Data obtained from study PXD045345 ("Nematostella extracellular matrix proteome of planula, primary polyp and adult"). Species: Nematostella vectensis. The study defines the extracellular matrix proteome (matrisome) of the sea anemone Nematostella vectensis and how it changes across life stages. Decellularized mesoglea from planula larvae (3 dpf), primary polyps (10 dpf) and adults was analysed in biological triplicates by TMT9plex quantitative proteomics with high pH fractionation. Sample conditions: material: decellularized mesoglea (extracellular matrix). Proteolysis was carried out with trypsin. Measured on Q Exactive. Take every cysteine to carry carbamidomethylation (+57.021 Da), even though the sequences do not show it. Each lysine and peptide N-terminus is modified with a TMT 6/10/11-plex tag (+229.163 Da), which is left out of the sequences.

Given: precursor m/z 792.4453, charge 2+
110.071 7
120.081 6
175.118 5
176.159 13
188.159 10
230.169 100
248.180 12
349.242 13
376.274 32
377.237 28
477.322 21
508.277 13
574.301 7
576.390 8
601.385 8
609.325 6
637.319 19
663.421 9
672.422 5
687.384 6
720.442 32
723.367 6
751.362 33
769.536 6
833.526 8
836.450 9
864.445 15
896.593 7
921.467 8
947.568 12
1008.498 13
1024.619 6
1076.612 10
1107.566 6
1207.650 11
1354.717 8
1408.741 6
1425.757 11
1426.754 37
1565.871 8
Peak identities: 376.274: y1 | 477.322: y2 | 576.390: y3 | 663.421: y4 | 720.442: y5 | 833.526: y6 | 947.568: y7 | 1076.612: y8 | 1207.650: y9 | 377.237: b1 | 508.277: b2 | 637.319: b3 | 751.362: b4 | 864.445: b5 | 921.467: b6 | 1008.498: b7 | 1107.566: b8 | 349.242: a1 | 609.325: a3 | 723.367: a4 | 836.450: a5 | 120.081: imm(F) | 230.169: whole tag
Candidate peptides:
1) FMENIGSVTK [0.99]
Molecular formula: C65[13C]8H120N14[15N]2O20S
Monoisotopic mass: 1582.8795 Da
Measured neutral mass: 1582.876 Da
Stretches of unproven order: none